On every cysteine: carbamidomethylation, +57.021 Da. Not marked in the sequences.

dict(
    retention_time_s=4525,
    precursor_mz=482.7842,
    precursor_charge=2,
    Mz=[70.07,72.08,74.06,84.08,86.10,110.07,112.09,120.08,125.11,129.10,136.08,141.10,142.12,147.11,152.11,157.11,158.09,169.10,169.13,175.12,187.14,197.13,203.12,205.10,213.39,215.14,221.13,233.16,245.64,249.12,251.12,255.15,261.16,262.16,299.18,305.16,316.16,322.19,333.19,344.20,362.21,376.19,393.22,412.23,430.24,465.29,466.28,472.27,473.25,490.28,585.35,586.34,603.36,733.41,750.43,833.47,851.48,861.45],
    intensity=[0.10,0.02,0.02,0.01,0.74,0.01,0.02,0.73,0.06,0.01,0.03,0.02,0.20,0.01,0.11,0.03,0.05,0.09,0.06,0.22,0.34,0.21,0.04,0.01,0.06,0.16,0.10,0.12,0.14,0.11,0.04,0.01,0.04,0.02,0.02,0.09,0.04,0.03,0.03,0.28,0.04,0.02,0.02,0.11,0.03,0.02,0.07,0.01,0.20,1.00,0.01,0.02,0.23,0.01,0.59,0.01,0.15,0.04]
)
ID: LTFLPAFR
Assignment confidence: 99%
Modifications: none
Formula: C48H73N11O10
Calculated mass: 963.5542 Da
Precursor error: -0.4 ppm
Source protein: Fibronectin type III-like domain-containing protein (DPMN_050007, A0A9D4HLU8)
Protein positions: 219-226
Protein's organism: Dreissena polymorpha
Observed mass: 963.554 Da
Stretches of unproven order: none
Labelled peaks: y1 (175.12), y2 (322.19), y3 (393.22), y4 (490.28), y4^2+ (245.64), y5 (603.36), y6 (750.43), y7 (851.48), b2 (215.14), b3 (362.21), y1-H2O (157.11), y1-NH3 (158.09), y2-NH3 (305.16), y3-NH3 (376.19), y4-H2O (472.27), y4-NH3 (473.25), y5-NH3 (586.34), y6-NH3 (733.41), y7-H2O (833.47), b2-H2O (197.13), b3-H2O (344.20), a2 (187.14), internal-PA-CO (141.10), internal-PA (169.10), internal-TF-CO (221.13), internal-FL-CO (233.16), internal-TF (249.12), internal-FL (261.16), internal-PAF (316.16), immonium P (70.07), immonium T (74.06), immonium L/I (86.10), immonium R-NH3 (112.09), immonium F (120.08)

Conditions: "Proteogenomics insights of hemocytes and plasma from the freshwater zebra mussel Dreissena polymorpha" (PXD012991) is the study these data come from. Organism(s): Dreissena polymorpha. Digestion: trypsin. Note that the instrument was Q Exactive.